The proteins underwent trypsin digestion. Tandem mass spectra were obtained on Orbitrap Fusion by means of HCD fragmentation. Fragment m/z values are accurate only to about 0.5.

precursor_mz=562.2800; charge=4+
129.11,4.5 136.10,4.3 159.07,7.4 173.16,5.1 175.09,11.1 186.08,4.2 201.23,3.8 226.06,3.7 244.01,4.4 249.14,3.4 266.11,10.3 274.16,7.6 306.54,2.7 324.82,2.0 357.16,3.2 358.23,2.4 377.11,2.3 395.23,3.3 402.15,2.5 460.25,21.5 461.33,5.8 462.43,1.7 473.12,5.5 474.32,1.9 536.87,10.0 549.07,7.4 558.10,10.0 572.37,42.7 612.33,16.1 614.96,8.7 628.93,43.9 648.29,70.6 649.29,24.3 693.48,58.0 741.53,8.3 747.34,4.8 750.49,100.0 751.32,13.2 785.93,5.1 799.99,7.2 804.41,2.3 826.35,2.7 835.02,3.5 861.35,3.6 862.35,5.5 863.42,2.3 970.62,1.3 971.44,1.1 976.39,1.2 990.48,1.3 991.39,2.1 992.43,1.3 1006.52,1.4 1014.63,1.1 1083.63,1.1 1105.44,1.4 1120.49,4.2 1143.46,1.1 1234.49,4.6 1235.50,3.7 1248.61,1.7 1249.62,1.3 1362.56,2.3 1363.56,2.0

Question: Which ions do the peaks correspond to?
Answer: b12++ 750.49, y5 648.29, b11++ 693.48, b10++ 628.93, b9++ 572.37, y5 iso1 649.29, y3 460.25, y15-H2O+++ or y15-NH3+++ 612.33, y1 175.09, b2 266.11, b8++ 536.87, precursor-H2O++++ 558.10, b12-H2O++ 741.53, y2 274.16, imm. W 159.07, b13++ 799.99, y3 iso1 461.33, y6 747.34, imm. Y 136.10, y7 861.35, b2-NH3 249.14, b3 395.23, b3-H2O 377.11, y8 990.48, b9 1143.46

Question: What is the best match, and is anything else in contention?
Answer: HQEETYRQALENVSTWVR
Estimated confidence: high